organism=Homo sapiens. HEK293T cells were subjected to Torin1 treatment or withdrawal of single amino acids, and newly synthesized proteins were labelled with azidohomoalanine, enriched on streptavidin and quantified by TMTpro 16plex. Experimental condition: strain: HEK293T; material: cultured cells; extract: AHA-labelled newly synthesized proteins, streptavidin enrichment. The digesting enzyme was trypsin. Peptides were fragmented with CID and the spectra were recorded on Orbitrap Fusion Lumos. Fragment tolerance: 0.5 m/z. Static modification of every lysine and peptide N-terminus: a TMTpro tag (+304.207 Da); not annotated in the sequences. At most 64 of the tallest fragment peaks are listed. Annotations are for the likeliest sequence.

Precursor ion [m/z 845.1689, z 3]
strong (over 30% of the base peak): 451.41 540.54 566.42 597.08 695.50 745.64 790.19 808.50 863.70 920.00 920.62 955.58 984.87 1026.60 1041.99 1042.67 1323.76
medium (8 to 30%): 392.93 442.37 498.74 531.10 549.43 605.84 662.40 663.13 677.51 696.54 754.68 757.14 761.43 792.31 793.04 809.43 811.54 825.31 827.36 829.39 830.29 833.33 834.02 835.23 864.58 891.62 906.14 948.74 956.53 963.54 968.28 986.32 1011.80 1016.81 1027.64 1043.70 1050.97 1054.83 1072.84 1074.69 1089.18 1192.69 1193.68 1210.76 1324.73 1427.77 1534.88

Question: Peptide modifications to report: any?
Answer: Negative.

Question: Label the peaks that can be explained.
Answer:
- b4++, 392.93
- b1 or b5++, 442.37
- y1, 451.41
- b7++ or y2-NH3, 549.43
- y2, 566.42
- b8-H2O++, 597.08
- b8++, 605.84
- y9++, 662.40
- y3-H2O, 677.51
- y3, 695.50
- y3 M+1, 696.54
- b11-H2O++, 745.64
- b11++, 754.68
- b12++, 790.19
- y4, 808.50
- y4 M+1, 809.43
- b13++, 863.70
- b14++, 920.00
- y5, 955.58
- y5 M+1, 956.53
- b15++, 984.87
- y6, 1026.60
- y6 M+1, 1027.64
- b16++, 1041.99
- b8, 1210.76
- y9, 1323.76
- y9 M+1, 1324.73

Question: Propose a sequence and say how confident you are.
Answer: HQTLVLTLPTVAFLEDK
Estimated confidence: firm
Also possible: none in contention